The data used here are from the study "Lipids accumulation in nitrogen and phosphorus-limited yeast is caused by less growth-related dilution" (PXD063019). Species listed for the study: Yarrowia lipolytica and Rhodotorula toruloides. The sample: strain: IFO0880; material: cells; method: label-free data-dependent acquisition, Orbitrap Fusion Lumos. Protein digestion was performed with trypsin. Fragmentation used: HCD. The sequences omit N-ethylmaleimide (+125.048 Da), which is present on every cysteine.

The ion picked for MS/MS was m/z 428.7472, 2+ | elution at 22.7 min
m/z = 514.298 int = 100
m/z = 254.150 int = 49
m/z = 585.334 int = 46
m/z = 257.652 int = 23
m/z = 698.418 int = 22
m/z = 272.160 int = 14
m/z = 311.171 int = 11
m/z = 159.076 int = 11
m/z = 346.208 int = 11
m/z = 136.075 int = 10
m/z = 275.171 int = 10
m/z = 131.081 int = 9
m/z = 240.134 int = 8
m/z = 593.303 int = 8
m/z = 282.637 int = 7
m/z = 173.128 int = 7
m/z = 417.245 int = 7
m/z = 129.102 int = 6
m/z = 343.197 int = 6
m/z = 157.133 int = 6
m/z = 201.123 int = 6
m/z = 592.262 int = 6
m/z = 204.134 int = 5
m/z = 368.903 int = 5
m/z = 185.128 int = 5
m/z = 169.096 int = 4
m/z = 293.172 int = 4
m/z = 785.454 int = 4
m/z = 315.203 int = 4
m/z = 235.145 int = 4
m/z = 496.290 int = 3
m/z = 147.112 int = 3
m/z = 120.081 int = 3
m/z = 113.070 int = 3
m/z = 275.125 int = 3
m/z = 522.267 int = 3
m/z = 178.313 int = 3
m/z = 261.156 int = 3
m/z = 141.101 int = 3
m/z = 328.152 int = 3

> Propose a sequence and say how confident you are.
  ASLAPAAAGK (confidence 0.99)

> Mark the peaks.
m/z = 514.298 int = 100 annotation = y6
m/z = 254.150 int = 49 annotation = b3-H2O
m/z = 585.334 int = 46 annotation = y7
m/z = 257.652 int = 23 annotation = y6^2+
m/z = 698.418 int = 22 annotation = y8
m/z = 272.160 int = 14 annotation = b3
m/z = 311.171 int = 11 annotation = internal-APAA
m/z = 159.076 int = 11 annotation = b2
m/z = 346.208 int = 11 annotation = y4
m/z = 136.075 int = 10 annotation = ?
m/z = 275.171 int = 10 annotation = y3
m/z = 131.081 int = 9 annotation = a2
m/z = 240.134 int = 8 annotation = internal-APA
m/z = 593.303 int = 8 annotation = ?
m/z = 282.637 int = 7 annotation = ?
m/z = 173.128 int = 7 annotation = internal-SL-CO
m/z = 417.245 int = 7 annotation = y5
m/z = 129.102 int = 6 annotation = y1-H2O
m/z = 343.197 int = 6 annotation = b4
m/z = 157.133 int = 6 annotation = internal-LA-CO
m/z = 201.123 int = 6 annotation = internal-SL
m/z = 592.262 int = 6 annotation = ?
m/z = 204.134 int = 5 annotation = y2
m/z = 368.903 int = 5 annotation = ?
m/z = 185.128 int = 5 annotation = internal-LA
m/z = 169.096 int = 4 annotation = internal-AP
m/z = 293.172 int = 4 annotation = y7^2+
m/z = 785.454 int = 4 annotation = y9
m/z = 315.203 int = 4 annotation = a4
m/z = 235.145 int = 4 annotation = ?
m/z = 496.290 int = 3 annotation = ?
m/z = 147.112 int = 3 annotation = y1
m/z = 120.081 int = 3 annotation = ?
m/z = 113.070 int = 3 annotation = ?
m/z = 275.125 int = 3 annotation = ?
m/z = 522.267 int = 3 annotation = ?
m/z = 178.313 int = 3 annotation = ?
m/z = 261.156 int = 3 annotation = ?
m/z = 141.101 int = 3 annotation = internal-AP-CO
m/z = 328.152 int = 3 annotation = ?